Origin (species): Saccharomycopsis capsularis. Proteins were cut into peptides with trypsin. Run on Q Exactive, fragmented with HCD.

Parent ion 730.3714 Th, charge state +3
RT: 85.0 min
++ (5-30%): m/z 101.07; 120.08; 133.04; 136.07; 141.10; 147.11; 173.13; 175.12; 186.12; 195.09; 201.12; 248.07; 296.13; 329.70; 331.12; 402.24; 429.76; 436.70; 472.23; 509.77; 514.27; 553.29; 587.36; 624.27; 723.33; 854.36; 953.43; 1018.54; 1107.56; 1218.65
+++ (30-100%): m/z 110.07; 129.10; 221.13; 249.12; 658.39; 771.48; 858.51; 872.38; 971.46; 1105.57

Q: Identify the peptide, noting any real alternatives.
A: TFVGHTNDVLSC[Carbamidomethyl]SIAK[Carbamidomethyl]NLR (fairly high, 90%)

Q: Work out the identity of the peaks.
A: 110.07 (H immonium); 120.08 (F immonium); 133.04 (C(cam) immonium); 173.13 (int LS-CO); 175.12 (y1); 195.09 (int GH); 201.12 (int LS); 221.13 (a2); 248.07 (int SC[Carbamidomethyl]); 249.12 (b2); 296.13 (int GHT); 329.70 (y5(2+)); 331.12 (int TND); 402.24 (y3); 429.76 (y7(2+)); 436.70 (b8(2+)); 509.77 (y8(2+)); 553.29 (y9(2+)); 587.36 (y4); 658.39 (y5); 771.48 (y6); 854.36 (b8-H2O); 858.51 (y7); 872.38 (b8); 953.43 (b9-H2O); 971.46 (b9); 1018.54 (y8); 1105.57 (y9); 1218.65 (y10)

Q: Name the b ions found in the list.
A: b2, b8 and b9.

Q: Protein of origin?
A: Small ribosomal subunit protein RACK1 (DASC09_035280, A0AAV5QN41, Saccharomycopsis crataegensis), residues 102 to 120.

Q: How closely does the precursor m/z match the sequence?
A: m/z calculated: 730.3759. Resulting error: -6.2 ppm.